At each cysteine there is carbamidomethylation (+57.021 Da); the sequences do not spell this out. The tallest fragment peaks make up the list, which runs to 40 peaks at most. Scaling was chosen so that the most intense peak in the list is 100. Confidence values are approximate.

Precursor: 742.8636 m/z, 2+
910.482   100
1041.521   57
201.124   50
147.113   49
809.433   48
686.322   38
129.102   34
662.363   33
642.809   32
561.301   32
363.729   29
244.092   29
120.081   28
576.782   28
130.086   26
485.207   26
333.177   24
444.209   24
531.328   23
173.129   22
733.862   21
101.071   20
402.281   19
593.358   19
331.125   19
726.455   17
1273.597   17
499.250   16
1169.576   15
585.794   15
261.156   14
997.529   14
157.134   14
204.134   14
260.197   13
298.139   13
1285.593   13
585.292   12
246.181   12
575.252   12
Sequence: LSDQMTFMERVK (high)
Modified residues: none; Error: -2.5 ppm; Order not shown by the fragments: none
Assigned peaks:
910.482 y7
1041.521 y8
201.124 b2
147.113 y1
809.433 y6
686.322 y11++
129.102 y1-H2O
662.363 y5
642.809 y10++
244.092 internal DQ
120.081 imm. F
576.782 y9-NH3++
130.086 y1-NH3
444.209 b4
531.328 y4
173.129 a2
733.862 prec-H2O++
101.071 imm. Q
402.281 y3
331.125 internal SDQ
1169.576 y9
585.794 y9++ isotope
298.139 b3-H2O
585.292 y9++
246.181 y2
575.252 b5

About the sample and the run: The sample comes from Homo sapiens. Recorded for this sample: method: Q Exactive, LC-MS/MS. The digestion used trypsin. Fragmentation was done with HCD.